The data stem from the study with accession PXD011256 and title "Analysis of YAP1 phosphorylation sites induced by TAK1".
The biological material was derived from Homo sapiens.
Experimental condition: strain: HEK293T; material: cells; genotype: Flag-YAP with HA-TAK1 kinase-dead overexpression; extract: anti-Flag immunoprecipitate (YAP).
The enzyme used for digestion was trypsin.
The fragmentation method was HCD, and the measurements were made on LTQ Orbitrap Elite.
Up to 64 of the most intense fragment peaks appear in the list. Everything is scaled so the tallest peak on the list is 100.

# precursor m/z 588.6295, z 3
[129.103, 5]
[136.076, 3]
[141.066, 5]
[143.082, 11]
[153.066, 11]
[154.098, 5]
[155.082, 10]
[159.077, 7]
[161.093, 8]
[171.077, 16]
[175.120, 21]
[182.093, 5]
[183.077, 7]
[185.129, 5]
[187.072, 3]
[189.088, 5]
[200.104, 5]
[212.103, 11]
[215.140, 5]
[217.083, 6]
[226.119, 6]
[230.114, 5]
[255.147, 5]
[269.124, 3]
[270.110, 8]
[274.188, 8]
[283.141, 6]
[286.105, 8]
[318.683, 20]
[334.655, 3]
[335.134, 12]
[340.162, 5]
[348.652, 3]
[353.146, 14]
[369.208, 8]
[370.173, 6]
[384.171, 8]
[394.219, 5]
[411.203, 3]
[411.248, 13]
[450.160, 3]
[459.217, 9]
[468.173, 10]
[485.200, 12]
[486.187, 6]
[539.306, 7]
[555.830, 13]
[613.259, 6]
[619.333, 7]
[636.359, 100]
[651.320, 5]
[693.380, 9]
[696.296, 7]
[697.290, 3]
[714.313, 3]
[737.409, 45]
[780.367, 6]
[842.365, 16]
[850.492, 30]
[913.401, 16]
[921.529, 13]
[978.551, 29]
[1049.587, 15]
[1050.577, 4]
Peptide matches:
1) (-17.03)-QASTDAGTAGALTPQHVR, 99%
Modifications: cyclisation to pyroglutamate on the N-terminus; Precursor error: +3.9 ppm; Intensity explained: 68%; Bond coverage: 13 of 17; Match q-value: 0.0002; Species: Homo sapiens; Observed mass: 1762.867 Da
Peak assignments:
ion	m/z
y5	636.359
y6	737.409
y7	850.492
y9	978.551
y1	175.120
y5^2	318.683
int. ST-18	171.077
y10	1049.587
b4-18	353.146
y3	411.248
y8	921.529
int. AGT-18	212.103
a2	155.082
b5-18	468.173
y2	274.188
y6^2	369.208
b3	270.110
int. ST-28	161.093
b2	183.077
y5-17	619.333
y4	539.306
int. AS	159.077
int. TD	217.083
int. PQ	226.119
b5	486.187
int. AL	185.129
int. AS-18	141.066
y3-17	394.219
int. ST	189.088
int. AGT	230.114
int. AGA	200.104
int. LT	215.140
int. DA	187.072